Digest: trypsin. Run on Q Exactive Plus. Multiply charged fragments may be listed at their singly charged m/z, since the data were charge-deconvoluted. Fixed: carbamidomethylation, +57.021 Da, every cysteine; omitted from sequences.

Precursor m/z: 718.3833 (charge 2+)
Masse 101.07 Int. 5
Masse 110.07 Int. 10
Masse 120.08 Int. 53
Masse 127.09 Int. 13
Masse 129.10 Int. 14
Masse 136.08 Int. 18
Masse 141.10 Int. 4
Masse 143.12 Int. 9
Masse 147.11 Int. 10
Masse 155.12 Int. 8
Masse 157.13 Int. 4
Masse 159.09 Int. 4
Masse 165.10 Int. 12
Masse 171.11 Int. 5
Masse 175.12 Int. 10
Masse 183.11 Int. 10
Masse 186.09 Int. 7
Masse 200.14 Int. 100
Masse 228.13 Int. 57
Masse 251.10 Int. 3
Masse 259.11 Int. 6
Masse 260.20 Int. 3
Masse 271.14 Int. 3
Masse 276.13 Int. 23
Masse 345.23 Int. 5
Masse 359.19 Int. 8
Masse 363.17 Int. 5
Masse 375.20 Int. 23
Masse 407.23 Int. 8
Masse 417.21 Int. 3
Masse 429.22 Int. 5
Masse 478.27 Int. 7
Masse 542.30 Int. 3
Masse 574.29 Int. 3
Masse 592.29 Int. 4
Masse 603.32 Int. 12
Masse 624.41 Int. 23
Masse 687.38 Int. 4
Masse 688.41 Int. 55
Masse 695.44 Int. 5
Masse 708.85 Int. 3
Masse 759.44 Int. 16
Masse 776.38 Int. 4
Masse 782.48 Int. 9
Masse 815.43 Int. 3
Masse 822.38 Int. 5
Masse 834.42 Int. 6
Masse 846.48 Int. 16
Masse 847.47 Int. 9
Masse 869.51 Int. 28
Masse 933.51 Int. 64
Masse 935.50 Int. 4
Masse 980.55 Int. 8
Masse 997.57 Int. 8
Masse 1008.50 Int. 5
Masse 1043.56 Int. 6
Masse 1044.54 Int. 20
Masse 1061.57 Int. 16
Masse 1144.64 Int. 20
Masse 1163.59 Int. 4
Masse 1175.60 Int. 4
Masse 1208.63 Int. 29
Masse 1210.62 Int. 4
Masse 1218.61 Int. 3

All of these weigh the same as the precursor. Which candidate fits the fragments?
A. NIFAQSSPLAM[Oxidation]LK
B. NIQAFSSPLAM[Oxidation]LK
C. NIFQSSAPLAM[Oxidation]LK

Option C: NIFQSSAPLAM[Oxidation]LK. Matched ions (b and y): 10 for A, 8 for B and 12 for C.

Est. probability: 99%
Annotation: 200.14 = a2, 933.51 = y9, 228.13 = b2, 688.41 = y6, 120.08 = imm(F), 1208.63 = y11, 869.51 = y9-CH4SO, 276.13 = internal-FQ, 375.20 = b3, 624.41 = y6-CH4SO, 1044.54 = y10-NH3, 1144.64 = y11-CH4SO, 846.48 = y8, 759.44 = y7, 1061.57 = y10, 129.10 = y1-H2O, 147.11 = y1, 782.48 = y8-CH4SO, 997.57 = y10-CH4SO, 407.23 = y3, 478.27 = y4, 1043.56 = y10-H2O, 101.07 = imm(Q), 695.44 = y7-CH4SO, 429.22 = internal-PLAM[Oxidation], 363.17 = internal-FQS, 260.20 = y2, 542.30 = internal-PLAM[Oxidation]L